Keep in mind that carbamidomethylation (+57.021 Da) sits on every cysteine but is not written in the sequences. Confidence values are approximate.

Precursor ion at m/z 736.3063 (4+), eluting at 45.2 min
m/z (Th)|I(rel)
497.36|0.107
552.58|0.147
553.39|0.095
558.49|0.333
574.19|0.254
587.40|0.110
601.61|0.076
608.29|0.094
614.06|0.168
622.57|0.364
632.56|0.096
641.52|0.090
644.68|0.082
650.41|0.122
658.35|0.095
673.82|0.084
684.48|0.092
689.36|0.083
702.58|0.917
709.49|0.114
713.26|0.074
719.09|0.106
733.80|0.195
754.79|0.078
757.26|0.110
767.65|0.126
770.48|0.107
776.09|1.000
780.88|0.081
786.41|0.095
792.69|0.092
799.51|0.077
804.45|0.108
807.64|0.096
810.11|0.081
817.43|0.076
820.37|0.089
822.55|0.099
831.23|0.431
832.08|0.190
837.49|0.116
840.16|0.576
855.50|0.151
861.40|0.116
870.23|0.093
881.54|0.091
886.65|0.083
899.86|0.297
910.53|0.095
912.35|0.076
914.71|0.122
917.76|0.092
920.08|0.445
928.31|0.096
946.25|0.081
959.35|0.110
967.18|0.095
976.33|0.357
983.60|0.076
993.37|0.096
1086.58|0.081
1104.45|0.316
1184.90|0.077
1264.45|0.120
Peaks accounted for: 558.49 y10 2+ | 574.19 b4 | 622.57 y11 2+ | 658.35 y6-NH3 | 702.58 y12 2+ | 770.48 b12 2+ | 776.09 y13 2+ | 804.45 b6 | 820.37 y7-H2O | 840.16 y14 2+ | 861.40 b7 | 920.08 y15 2+ | 976.33 b8 | 1104.45 b9 | 1184.90 y20 2+ | 1264.45 b10
Candidate sequences:
#1 CLYHTEGDQCQFCQGGYYGDATRR (0.90)
Modified residues: only the fixed ones; Precursor mass error: -0.2 ppm; Share of listed intensity explained: 49%; Cleavages seen: 10 of 23; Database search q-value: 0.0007; Source protein: Laminin subunit beta-2 (LAMB2, A0A6J0TR89); Residues: 990-1013; Stretches of unproven order: C1-H4, T5-E6, G15-R24

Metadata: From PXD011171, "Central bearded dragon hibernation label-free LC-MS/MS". Sample organism: Pogona vitticeps. Cleavage enzyme: trypsin. The mass spectrometer used for acquisition was Orbitrap Fusion Lumos. The fragment scans are low resolution (about ±0.5 m/z).